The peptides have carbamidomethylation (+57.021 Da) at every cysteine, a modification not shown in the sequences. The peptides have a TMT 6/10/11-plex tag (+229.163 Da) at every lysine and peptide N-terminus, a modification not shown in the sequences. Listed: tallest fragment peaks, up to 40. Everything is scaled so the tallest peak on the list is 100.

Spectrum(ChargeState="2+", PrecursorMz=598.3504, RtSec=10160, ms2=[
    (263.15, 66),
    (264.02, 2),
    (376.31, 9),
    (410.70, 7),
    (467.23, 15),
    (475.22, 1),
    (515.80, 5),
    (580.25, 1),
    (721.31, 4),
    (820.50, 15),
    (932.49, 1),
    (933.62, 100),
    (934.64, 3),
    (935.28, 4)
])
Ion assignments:
  263.15 y(2) +PF
  376.31 y(3) +L
  721.31 b(5)
  820.50 b(6) +V
  933.62 b(7) +L
  934.64 b(7) isotope
Match: FSGSIVLPF (0.90)
Theoretical neutral mass: 1194.6852 Da
Precursor error: +0.9 ppm
Intensity explained: 84%
Backbone bonds with an ion: 3 of 8
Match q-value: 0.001
Protein match: 60S ribosomal protein L10a (PAPYR_5675, A0ABQ8UKK6)
Position in protein: 48-56
Species: Paratrimastix pyriformis
Neutral mass: 1194.686 Da
Residues whose order the peaks leave open: F1-I5, P8-F9

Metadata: The material is from Paratrimastix pyriformis. Recorded for this sample: material: cells; tmt channels: differential centrifugation subcellular fractions (LOPIT). Digestion was done with trypsin. Fragment spectra were generated by CID and measured on Orbitrap Fusion. Fragment masses are of low resolution, good to about 0.5 m/z.